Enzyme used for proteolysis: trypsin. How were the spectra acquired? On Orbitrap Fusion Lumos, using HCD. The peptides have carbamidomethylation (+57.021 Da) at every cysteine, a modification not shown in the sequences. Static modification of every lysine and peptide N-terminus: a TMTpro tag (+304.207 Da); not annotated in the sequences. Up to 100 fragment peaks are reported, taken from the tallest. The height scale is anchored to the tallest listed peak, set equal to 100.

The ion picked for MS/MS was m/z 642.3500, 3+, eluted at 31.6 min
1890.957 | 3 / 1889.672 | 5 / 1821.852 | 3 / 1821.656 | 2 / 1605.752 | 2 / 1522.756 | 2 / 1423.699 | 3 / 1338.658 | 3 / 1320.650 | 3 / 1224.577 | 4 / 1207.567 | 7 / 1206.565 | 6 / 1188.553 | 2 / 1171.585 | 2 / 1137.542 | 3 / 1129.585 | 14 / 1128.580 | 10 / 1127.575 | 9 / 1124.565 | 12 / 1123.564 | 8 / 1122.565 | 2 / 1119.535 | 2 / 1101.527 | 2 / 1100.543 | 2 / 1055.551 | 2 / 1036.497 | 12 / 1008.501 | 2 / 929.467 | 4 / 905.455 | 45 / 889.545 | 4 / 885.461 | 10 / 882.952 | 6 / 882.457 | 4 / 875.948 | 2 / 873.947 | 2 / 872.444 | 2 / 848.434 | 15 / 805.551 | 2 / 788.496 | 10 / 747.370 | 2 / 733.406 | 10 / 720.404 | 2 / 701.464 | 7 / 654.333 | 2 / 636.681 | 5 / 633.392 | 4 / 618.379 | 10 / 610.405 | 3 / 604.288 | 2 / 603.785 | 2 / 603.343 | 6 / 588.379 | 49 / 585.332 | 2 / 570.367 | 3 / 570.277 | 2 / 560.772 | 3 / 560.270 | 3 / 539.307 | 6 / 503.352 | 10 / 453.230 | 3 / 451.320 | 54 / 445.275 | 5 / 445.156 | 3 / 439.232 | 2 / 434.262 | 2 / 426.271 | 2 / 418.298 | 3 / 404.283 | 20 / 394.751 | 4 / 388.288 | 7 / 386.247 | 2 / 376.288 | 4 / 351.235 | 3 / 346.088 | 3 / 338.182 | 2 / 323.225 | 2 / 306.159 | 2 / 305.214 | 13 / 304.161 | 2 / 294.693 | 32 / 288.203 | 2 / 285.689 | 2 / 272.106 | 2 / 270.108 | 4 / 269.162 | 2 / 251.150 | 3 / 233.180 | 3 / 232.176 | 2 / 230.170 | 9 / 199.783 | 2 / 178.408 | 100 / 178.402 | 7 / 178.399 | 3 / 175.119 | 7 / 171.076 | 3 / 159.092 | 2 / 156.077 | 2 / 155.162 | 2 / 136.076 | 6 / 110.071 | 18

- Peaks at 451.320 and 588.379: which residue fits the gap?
  The match is histidine (H): gap 137.059, residue mass 137.059.

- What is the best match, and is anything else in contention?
  VVDDDGMTSLHK
Probability: 99%

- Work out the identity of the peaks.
    110.07 Imm-H
  251.15 LH internal
  294.69 y2^2+
  305.21 tag ion
  338.18 SLH internal
  346.09 DDD internal
  351.24 y3^2+
  376.29 a1
  394.75 y4^2+
  404.28 b1
  439.23 TSLH internal
  445.16 VDDD internal
  445.28 y5^2+
  451.32 y1
  503.35 b2
  539.31 y7^2+
  570.37 y2-H2O
  588.38 y2
  618.38 b3
  654.33 y9^2+
  701.46 y3
  733.41 b4
  788.50 y4
  848.43 b5
  889.55 y5
  905.46 b6
  1008.50 a7
  1036.50 b7
  1119.54 b8-H2O
  1137.54 b8
  1206.57 b9-H2O
  1207.57 b9-H2O 13C
  1224.58 b9